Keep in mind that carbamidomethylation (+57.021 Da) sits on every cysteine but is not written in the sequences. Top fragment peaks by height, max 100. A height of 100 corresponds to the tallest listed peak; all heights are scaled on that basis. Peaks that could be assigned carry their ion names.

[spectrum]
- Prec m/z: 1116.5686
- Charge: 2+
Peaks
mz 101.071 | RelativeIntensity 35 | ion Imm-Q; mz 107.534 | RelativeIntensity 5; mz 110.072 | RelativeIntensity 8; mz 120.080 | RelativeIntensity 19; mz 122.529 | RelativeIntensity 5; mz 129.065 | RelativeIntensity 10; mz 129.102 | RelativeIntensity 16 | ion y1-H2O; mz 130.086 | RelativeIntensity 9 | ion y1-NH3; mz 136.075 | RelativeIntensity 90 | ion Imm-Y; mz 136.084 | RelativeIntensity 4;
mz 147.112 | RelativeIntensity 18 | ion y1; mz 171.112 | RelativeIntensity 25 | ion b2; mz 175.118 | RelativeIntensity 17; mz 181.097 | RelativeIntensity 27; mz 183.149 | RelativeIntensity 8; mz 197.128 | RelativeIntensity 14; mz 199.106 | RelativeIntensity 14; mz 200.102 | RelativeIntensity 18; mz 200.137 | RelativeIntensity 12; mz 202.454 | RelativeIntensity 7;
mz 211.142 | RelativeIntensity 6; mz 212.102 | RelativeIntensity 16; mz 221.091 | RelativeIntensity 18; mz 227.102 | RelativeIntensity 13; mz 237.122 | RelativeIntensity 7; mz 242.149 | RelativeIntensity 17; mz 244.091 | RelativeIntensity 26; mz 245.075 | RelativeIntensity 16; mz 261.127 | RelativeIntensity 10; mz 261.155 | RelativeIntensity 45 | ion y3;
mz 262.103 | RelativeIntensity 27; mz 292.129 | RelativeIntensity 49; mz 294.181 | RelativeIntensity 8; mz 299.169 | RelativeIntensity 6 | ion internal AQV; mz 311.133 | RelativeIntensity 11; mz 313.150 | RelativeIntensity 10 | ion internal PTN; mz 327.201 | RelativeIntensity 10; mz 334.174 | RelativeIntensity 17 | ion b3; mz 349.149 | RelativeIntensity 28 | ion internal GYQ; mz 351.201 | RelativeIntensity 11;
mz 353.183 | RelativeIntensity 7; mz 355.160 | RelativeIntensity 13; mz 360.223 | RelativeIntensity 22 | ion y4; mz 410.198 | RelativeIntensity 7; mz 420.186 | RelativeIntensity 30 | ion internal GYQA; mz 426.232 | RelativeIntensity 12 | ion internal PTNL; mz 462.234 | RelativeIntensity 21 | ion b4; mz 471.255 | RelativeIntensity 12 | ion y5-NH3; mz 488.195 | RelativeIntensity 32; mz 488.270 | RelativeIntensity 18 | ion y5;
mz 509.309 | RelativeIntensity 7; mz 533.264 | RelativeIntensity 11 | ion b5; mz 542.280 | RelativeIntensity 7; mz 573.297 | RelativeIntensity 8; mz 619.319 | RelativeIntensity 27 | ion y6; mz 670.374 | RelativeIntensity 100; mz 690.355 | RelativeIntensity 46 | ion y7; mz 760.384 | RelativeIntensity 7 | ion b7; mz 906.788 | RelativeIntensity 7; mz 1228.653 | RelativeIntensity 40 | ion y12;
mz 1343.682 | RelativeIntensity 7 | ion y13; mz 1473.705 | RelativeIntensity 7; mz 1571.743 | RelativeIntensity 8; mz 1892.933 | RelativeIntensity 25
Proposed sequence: IGYQAQVEDPTNLIAMQVGGK (prob. 0.99)
PTMs: none
Calculated monoisotopic mass: 2231.1256 Da
Error: -1.3 ppm
Matched intensity: 46%
Bond coverage: 13 of 20
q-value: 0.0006
Observed mass: 2231.123 Da

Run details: The enzyme used for digestion was trypsin. The data come from Q Exactive. Note that fragments of known charge are reported as if singly charged.